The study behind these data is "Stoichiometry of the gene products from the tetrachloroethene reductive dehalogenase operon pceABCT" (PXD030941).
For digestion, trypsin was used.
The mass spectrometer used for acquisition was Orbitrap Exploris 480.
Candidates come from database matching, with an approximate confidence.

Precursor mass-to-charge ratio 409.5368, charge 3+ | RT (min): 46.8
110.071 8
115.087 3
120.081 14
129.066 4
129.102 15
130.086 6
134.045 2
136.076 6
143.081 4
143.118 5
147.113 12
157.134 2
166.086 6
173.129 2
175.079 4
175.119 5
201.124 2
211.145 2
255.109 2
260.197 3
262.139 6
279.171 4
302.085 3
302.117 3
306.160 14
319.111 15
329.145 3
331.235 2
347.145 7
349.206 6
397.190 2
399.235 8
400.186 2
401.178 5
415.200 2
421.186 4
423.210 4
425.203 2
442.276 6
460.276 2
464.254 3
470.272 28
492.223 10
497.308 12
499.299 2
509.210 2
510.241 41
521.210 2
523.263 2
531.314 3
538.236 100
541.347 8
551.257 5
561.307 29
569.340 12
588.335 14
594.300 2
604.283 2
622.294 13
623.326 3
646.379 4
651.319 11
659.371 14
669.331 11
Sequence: GLDHGAAIADMR (0.90)
Mods: none
Elemental formula: C50H83N17O17S
Calculated mass: 1225.5874 Da
Precursor error: +1.0 ppm
Bonds covered: 6 of 11
Measured neutral mass: 1225.589 Da
Order taken from the database: G1-A6
Fragment annotation: y2 = 306.160, b7 = 622.294, y4 = 492.223, imm H = 110.071, b6 = 551.257, a2 = 143.118, y1 = 175.119, y3 = 421.186, a7 = 594.300, a6 = 523.263, b7-H2O = 604.283
Another precursor seems to contribute: RIEAVAGAEALK [z=3] - y1 = 147.113, y2 = 260.197, y3 = 331.235, b3 = 399.235, y4 = 460.276, b4 = 470.272, y5 = 531.314, b5 = 569.340, y6 = 588.335, y7 = 659.371